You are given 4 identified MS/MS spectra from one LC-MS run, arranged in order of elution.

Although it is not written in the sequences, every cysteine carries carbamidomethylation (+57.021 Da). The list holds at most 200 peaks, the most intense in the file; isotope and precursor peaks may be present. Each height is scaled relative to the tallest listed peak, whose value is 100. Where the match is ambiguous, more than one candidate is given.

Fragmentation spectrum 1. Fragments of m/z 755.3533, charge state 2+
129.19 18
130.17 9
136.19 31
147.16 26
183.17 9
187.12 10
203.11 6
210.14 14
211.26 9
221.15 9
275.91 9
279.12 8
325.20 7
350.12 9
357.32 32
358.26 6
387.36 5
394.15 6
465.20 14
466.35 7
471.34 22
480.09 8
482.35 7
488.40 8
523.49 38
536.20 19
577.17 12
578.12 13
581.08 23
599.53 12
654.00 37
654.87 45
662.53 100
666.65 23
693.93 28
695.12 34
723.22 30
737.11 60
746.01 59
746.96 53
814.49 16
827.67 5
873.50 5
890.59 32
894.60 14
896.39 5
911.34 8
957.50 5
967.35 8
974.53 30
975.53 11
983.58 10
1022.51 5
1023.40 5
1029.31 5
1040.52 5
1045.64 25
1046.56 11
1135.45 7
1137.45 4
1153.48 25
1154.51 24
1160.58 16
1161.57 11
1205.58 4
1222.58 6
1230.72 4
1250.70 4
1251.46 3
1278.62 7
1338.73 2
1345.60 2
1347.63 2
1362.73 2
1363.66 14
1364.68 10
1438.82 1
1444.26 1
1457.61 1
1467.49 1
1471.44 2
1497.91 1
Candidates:
1. ADYDACNTKNPIK	very high, 99%
Formula: C63H100N18O23S
Precursor error: -0.6 ppm
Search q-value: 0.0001
Observed mass: 1508.692 Da
Peak annotations:
y1-H2O 129.19
imm. Y 136.19
y1 147.16
b2 187.12
b3 350.12
y3 357.32
y3 13C 358.26
b4 465.20
y4 471.34
y9++ 523.49
b5 536.20
y10++ 581.08
y5 599.53
y11++ 662.53
p-H2O++ 746.01
y7 814.49
b8 911.34
y8-NH3 957.50
y8 974.53
y8 13C 975.53
b9-NH3 1022.51
y9 1045.64
y9 13C 1046.56
b10-H2O 1135.45
b10 1153.48
y10 1160.58
y10 13C 1161.57
a11 1222.58
b11 1250.70
b12-H2O 1345.60
b12 1363.66
b12 13C 1364.68

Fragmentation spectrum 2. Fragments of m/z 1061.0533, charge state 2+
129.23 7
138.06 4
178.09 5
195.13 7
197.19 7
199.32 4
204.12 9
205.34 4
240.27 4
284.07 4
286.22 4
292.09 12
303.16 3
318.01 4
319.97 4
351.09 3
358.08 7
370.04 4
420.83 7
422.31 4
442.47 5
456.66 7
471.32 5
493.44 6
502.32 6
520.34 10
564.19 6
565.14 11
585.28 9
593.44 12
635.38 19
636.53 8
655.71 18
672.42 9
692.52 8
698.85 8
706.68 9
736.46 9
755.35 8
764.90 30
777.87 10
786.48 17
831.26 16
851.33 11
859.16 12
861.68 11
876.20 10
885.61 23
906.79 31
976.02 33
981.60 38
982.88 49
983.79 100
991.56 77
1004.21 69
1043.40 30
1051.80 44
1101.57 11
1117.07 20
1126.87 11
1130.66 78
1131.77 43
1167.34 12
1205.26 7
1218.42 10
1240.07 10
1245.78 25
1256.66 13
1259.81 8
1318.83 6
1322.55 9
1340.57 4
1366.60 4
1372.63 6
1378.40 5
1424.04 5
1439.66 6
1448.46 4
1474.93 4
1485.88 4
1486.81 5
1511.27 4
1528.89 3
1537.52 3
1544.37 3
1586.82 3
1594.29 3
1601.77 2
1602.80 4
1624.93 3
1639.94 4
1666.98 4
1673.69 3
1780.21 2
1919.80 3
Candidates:
1. KYIDDLKDPGPTGKPYSAR	high, 90%
Formula: C95H149N25O30
Precursor error: +0.9 ppm
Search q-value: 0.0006
Observed mass: 2120.092 Da
Peak annotations:
b2 292.09
b4-H2O 502.32
b4 520.34
y5 593.44
b5 635.38
b5 13C 636.53
b12++ 672.42
b14++ 764.90
y16++ 859.16
y17-H2O++ 906.79
b8 991.56
p-H2O++ 1051.80
y11 1130.66
y11 13C 1131.77
y12 1245.78
y14 1486.81
b14 1528.89
y15 1601.77

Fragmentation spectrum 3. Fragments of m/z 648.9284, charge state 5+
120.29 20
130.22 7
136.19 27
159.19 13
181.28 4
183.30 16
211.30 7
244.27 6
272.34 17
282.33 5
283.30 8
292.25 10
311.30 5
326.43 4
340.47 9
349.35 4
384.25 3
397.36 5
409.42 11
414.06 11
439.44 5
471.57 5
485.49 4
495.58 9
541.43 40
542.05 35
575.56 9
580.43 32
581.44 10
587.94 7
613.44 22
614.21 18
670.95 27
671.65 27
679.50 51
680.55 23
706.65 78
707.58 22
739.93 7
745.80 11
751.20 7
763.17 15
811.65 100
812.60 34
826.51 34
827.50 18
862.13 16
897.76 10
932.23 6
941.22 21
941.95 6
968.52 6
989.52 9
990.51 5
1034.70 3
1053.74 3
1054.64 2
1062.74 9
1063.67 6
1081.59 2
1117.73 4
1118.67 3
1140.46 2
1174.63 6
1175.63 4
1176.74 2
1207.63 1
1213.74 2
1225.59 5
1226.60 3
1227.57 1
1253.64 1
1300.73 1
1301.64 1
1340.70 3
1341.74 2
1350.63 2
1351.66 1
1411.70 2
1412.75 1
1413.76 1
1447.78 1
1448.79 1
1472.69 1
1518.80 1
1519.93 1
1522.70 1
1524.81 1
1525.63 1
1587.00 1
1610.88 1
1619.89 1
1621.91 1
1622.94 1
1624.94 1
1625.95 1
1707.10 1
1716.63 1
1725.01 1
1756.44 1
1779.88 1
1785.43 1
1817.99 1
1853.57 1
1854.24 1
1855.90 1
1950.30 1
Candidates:
1. EEDGFTLVNLNQSQVSFARDPYILASQAK	high, 90%
Formula: C143H222N38O48
Precursor error: -1.3 ppm
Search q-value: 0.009
Observed mass: 3239.606 Da
Peak annotations:
imm. F 120.29
imm. Y 136.19
b6++ 340.47
b6 679.50
b6 13C 680.55
y16++ 897.76
y17++ 941.22
b21++ 1174.63
y22++ 1225.59

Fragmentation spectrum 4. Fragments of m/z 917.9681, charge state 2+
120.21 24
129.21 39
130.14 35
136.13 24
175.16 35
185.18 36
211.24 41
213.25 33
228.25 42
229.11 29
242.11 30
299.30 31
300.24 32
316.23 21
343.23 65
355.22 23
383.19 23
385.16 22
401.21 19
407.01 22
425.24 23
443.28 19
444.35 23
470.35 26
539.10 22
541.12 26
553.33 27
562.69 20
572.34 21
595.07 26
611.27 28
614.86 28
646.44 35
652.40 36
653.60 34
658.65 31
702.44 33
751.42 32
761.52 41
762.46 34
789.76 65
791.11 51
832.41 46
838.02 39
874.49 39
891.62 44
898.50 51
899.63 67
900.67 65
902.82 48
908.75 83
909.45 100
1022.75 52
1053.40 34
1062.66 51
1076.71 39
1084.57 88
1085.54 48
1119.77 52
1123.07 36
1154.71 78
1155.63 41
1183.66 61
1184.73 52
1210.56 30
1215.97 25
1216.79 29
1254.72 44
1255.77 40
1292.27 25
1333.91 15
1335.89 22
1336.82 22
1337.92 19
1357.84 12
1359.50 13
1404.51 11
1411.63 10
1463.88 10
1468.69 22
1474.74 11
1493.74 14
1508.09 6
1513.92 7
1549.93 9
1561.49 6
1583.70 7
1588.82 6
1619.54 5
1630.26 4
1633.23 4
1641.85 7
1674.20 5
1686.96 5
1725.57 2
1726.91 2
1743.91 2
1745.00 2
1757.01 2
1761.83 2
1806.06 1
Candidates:
1. GPVIDAVVWHDGEVWR	very high, 98%
Formula: C85H123N23O23
Precursor error: +3.0 ppm
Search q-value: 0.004
Observed mass: 1833.922 Da
Peak annotations:
y1 175.16
y2-H2O 343.23
y3-NH3 443.28
b6 553.33
y4-NH3 572.34
y5 646.44
b7 652.40
b8 751.42
y6 761.52
y7 898.50
p-H2O++ 909.45
y8 1084.57
y8 13C 1085.54
y9 1183.66
y9 13C 1184.73
y11-NH3 1336.82
y11-NH3 13C 1337.92
b13-H2O 1357.84
y12 1468.69
b14 1474.74

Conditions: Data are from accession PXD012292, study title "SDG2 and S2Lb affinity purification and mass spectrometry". The biological source of the sample is Arabidopsis thaliana. Sample details: material: seedlings; time: 10 days old. The digesting enzyme was trypsin. The measurements were made on Orbitrap Fusion. Fragment masses are of low resolution, good to about 0.5 m/z.